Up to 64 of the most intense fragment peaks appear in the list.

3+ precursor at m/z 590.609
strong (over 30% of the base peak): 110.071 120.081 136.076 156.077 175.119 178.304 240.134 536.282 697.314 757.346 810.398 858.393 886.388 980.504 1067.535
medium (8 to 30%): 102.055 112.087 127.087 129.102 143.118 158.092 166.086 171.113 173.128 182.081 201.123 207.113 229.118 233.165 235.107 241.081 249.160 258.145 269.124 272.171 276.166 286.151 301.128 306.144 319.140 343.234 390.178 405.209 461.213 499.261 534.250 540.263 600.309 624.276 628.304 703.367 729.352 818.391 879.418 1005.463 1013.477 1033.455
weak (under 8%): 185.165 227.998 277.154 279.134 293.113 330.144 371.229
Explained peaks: a1 102.055, imm. H 110.071, imm. R-NH3 112.087, imm. F 120.081, imm. Y 136.076, y1 156.077, b2-NH3 269.124, b2 286.151, y2-H2O 301.128, b5-NH3²⁺ 306.144, y2 319.140, y3 390.178, y4 461.213, b4 499.261, a5 600.309, y5 624.276, b5 628.304, a6 729.352, b6 757.346, a7 858.393, b7 886.388, a8 1005.463, y8 1013.477, b8 1033.455
Ranking: {"ERVNEEEFIYAAYH": 0.99}
Mods: none
Chemical formula: C80H112N20O26
Calculated monoisotopic mass: 1768.8057 Da
Explained intensity: 46%
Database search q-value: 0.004

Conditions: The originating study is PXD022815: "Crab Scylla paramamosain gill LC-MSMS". Derived from Scylla paramamosain. Digestion enzyme: trypsin. MS2 spectra: HCD, acquired on Orbitrap Fusion Lumos.